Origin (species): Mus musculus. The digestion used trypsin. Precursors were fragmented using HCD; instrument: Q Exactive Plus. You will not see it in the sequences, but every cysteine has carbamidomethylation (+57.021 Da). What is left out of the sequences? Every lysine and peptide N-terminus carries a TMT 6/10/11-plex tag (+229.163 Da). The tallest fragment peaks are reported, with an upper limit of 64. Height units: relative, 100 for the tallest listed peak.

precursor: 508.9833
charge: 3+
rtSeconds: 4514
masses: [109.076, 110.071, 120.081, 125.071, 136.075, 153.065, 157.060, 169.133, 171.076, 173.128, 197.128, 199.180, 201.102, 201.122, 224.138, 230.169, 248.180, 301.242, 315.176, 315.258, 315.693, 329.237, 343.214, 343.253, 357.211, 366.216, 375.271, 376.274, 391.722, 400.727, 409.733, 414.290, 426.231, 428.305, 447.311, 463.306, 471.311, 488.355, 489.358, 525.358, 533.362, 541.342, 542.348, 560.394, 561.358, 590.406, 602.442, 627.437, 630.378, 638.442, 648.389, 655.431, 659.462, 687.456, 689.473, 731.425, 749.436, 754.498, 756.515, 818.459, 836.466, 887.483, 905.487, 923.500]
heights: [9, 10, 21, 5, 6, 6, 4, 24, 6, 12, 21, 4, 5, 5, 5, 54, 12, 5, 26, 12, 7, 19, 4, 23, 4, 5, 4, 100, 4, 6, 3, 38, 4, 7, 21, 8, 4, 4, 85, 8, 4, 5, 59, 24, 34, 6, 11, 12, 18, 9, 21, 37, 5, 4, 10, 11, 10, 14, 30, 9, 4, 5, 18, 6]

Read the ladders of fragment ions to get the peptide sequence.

The precursor, m/z 508.9833 with charge state 3+, has neutral mass 1523.928 Da.

y series, C-terminal end first, starting from the mass of water plus a proton (19.018):
y1 376.274: +357.256 = K(+229.16)
y2 489.358: +113.084 = L/I
y3 602.442: +113.084 = L/I
y4 689.473: +87.031 = S
Step from the final y ion to the whole peptide (MH+): 835.46 = an unresolved gap

b ions in order from the N-terminus, measured from a proton (1.007):
b1 343.253: +342.246 = L/I with the terminal +229.16
b2 414.290: +71.037 = A
b3 561.358: +147.068 = F
b4 648.389: +87.031 = S
b5 749.436: +101.047 = T
b6 836.466: +87.030 = S
b7 923.500: +87.034 = S
Spacing between the final b ion and MH+ minus water: 583.42 = an unresolved gap

The sequence assigned to this spectrum is IAFSTSSLLK, and its computed mass is 1523.933 Da. The masses do not tell L from I, so that choice is not read from the ladders.

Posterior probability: 0.99
Ions assigned:
376.274  y(1)
489.358  y(2)
602.442  y(3)
689.473  y(4)
343.253  b(1)
414.290  b(2)
561.358  b(3)
648.389  b(4)
749.436  b(5)
836.466  b(6)
923.500  b(7)
630.378  b(4)-18
731.425  b(5)-18
818.459  b(6)-18
905.487  b(7)-18
315.258  a(1)
533.362  a(3)
173.128  int. SL-28
201.122  int. SL
120.081  imm(F)
230.169  tag ion